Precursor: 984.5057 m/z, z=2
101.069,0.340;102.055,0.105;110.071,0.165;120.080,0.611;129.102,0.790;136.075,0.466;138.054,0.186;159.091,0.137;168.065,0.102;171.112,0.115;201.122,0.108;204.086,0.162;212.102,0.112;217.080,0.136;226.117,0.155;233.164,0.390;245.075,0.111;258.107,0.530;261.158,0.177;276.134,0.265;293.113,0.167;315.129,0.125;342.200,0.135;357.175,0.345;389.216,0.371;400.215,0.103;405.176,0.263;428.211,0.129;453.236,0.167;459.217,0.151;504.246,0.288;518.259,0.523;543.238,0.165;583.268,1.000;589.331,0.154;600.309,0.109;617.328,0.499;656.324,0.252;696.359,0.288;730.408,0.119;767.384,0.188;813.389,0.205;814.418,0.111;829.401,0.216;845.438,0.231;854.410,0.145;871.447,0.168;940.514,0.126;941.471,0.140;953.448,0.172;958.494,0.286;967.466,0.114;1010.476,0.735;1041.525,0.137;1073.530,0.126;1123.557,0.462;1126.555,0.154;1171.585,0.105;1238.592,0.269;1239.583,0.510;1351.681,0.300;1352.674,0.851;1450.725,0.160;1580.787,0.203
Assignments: 583.27 y5, 696.36 y6, 767.38 y7, 953.45 y9, 1010.48 y10, 1123.56 y11, 1238.59 y12, 1351.68 y13, 1450.73 y14, 854.41 y16++, 261.16 b2, 389.22 b3, 518.26 b4, 617.33 b5, 730.41 b6, 845.44 b7, 293.11 y2-H2O, 600.31 b5-NH3, 940.51 b8-H2O, 233.16 a2, 589.33 a5, 171.11 internal LG, 217.08 internal SE, 258.11 internal QE, 276.13 internal FQ, 315.13 internal GGEA, 342.20 internal EVI, 357.18 internal QEV, 405.18 internal FQE, 504.25 internal FQEV, 101.07 immonium Q, 102.06 immonium E, 120.08 immonium F, 136.08 immonium Y
Likeliest peptide: IFQEVIDLGGEAIKGSEY
P(correct): 0.99
Mods: none | Precursor mass error: +4.1 ppm | Explained intensity: 62% | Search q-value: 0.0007 | Measured neutral mass: 1966.997 Da | Order taken from the database: I1-F2, G10-E11, K14-Y18

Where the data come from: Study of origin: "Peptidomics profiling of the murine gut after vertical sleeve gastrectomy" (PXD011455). Material from Mus musculus was analysed. Sample conditions: extract: 80% acetonitrile supernatant, HLB solid phase extraction, reduced and alkylated peptides. These peptides were analyzed without prior protease digestion. Data acquired on Q Exactive.